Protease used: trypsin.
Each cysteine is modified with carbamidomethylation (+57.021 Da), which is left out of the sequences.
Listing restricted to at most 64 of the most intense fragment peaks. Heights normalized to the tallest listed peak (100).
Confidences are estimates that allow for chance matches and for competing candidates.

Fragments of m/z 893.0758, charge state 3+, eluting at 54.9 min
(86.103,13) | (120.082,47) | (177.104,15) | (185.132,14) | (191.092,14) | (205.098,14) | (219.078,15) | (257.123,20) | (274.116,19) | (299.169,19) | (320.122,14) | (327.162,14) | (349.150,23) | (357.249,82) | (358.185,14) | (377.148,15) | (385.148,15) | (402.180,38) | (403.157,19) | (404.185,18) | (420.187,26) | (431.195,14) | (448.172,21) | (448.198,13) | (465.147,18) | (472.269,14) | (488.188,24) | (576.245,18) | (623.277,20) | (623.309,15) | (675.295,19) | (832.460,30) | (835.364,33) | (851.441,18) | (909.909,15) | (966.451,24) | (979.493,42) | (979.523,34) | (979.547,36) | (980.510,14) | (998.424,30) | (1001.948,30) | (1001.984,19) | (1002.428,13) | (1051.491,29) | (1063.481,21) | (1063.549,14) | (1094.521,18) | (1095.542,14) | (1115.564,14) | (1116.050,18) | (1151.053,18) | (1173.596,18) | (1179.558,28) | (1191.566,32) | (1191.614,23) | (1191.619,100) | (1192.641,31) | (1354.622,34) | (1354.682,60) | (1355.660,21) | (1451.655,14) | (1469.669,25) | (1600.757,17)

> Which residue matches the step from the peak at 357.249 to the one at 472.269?
Subtraction gives 115.020, which matches the residue mass of aspartate (D) (115.027).

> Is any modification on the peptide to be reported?
Yes: deamidation on N1.

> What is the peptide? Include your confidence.
N[Deamidated]GFGAQVALSMMDYPDFGFRDPLK [0.95]

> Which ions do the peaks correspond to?
120.082 Imm-F
257.123 internal-GAQ
299.169 internal-AQV
320.122 b3+
349.150 a4+
357.249 y3+
377.148 b4+
465.147 internal-SMMD
472.269 y4+
576.245 b6+
832.460 y7+
909.909 y15++
966.451 y16++
979.547 y8+
1001.984 y17++
1051.491 y18++
1151.053 y20++
1173.596 y10-H2O+
1179.558 y21++
1191.614 y10+
1354.682 y11+
1600.757 y13+

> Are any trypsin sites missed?
Yes; the enzyme missed 1, after R20.

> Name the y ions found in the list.
y3, y4, y7, y8, y10, y11, y13, y15, y16, y17, y18, y20 and y21.

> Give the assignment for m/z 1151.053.
Ion y20++ is the peak at m/z 1151.053: the last 20 residues (AQVALSMMDYPDFGFRDPLK), charge 2+.

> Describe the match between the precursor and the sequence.
Compared with the calculated m/z (893.0857), the error amounts to -11.1 ppm.